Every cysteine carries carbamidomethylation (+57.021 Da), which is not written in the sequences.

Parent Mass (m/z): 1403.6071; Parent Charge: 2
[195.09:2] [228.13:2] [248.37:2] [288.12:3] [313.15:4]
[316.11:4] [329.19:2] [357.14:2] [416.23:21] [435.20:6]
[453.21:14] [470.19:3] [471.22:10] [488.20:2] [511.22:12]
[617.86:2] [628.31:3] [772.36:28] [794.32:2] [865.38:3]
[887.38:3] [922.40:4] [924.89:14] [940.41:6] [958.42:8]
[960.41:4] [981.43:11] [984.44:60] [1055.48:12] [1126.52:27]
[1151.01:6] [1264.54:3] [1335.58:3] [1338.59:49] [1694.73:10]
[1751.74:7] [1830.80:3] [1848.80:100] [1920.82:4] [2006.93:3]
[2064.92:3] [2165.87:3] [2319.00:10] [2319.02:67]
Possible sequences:
1) AEDATPGTGSAPGPGSDPDAAPDSGPDSGPR (probable, 90%)
Theoretical neutral mass: 2805.1962 Da | Intensity explained: 87% | Backbone bonds with an ion: 14 of 30 | Residues whose order the peaks leave open: A1-D3, A4-T5, P6-S10, P14-D17, P18-D19, P22-D23, S24-G25, P26-D27, G29-R31
Identified fragments: 288.12 [a3], 313.15 [int(PGTG)], 316.11 [b3], 329.19 [y3], 357.14 [int(PGSD)], 416.23 [y4], 470.19 [b5-H2O], 471.22 [int(PGTGSA)], 488.20 [b5], 511.22 [int(PGPGSD)], 628.31 [y6], 772.36 [y8], 887.38 [b10], 924.89 [y20^2], 940.41 [b11-H2O], 958.42 [b11], 960.41 [y21^2], 984.44 [y10], 1055.48 [b12], 1126.52 [y12], 1151.01 [y26-H2O^2], 1335.58 [b16-H2O], 1338.59 [y14], 1694.73 [y18], 1751.74 [b20], 1830.80 [y20-H2O], 1848.80 [y20], 2319.02 [y26]

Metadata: The material is from Streptomyces rimosus subsp. rimosus. Proteins were digested with trypsin. For these measurements the instrument was Q Exactive HF. Note that fragments of known charge are reported as if singly charged.